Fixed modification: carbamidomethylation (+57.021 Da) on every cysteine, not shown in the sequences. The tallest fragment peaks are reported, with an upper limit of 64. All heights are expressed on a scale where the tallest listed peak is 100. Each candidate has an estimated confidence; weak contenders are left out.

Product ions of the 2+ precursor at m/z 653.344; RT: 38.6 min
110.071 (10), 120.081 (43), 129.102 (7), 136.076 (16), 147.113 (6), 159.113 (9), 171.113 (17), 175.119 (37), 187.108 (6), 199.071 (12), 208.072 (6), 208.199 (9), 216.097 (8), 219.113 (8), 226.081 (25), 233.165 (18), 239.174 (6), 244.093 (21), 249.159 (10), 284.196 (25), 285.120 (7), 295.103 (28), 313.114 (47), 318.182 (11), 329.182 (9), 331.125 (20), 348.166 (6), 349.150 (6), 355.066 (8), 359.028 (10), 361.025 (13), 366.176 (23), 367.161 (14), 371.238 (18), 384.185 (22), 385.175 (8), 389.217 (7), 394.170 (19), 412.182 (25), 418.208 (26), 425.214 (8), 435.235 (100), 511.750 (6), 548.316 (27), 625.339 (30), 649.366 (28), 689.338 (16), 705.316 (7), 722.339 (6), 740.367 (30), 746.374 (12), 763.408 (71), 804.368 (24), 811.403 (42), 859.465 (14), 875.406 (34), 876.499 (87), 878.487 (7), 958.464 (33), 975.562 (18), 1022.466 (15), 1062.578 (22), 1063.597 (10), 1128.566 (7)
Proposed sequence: ENSVLNTIPYR
Assignment confidence: 99%
Formula: C57H92N16O19
Monoisotopic mass: 1304.6725 Da
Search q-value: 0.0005
Observed mass: 1304.673 Da
Assignments: Y immonium = 136.076, internal SV-CO = 159.113, y(1) = 175.119, internal SV = 187.108, a(2) = 216.097, b(2)-H2O = 226.081, b(2) = 244.093, b(3)-H2O = 313.114, internal LNT = 329.182, b(3) = 331.125, b(4)-H2O = 412.182, y(3)-NH3 = 418.208, y(3) = 435.235, y(4) = 548.316, y(5) = 649.366, y(6) = 763.408, y(7)-NH3 = 859.465, y(7) = 876.499, y(8) = 975.562

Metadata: Digestion: trypsin. MS instrument: Q Exactive | fragmentation: HCD.